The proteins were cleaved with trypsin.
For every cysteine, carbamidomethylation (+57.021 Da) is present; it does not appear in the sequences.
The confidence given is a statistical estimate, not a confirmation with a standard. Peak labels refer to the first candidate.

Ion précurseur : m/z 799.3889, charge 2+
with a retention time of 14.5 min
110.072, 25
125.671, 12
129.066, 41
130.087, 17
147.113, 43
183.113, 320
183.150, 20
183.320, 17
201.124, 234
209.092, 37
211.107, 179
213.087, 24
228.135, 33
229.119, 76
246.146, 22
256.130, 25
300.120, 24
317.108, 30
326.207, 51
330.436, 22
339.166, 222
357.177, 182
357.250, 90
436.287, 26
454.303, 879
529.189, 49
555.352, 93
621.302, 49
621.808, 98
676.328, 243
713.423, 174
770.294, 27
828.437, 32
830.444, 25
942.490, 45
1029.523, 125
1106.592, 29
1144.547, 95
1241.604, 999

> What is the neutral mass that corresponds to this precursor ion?
Computed: 1596.763 Da. Method: (m/z − 1.00728) × 2.

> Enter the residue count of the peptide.
15 amino acid residues.

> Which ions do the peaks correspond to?
y(1)+ +K: 147.113
y(3)+ +PI: 357.250
y(4)+ +P: 454.303
y(5)+ +T: 555.352
y(7)+ +SA: 713.423
y(9)+ +ND: 942.490
y(10)+ +S: 1029.523
y(11)+ +D: 1144.547
y(12)+ +P: 1241.604
y(12)++: 621.302
b(2)+ +EV: 229.119
b(3)+ +Q: 357.177
y(1)-NH3+: 130.087
y(13)-H2O++: 676.328
b(2)-H2O+: 211.107
b(3)-H2O+: 339.166
a(2)+: 201.124
internal-PD: 213.087
internal-VQ: 228.135
internal-PDS: 300.120
internal-DSN: 317.108
internal-PDSND: 529.189

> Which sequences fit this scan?
EVQPDSNDSATPPIK
Confidence in the match: 99%
Alternative assignments: none

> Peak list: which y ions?
y1, y3, y4, y5, y7, y9, y10, y11 and y12.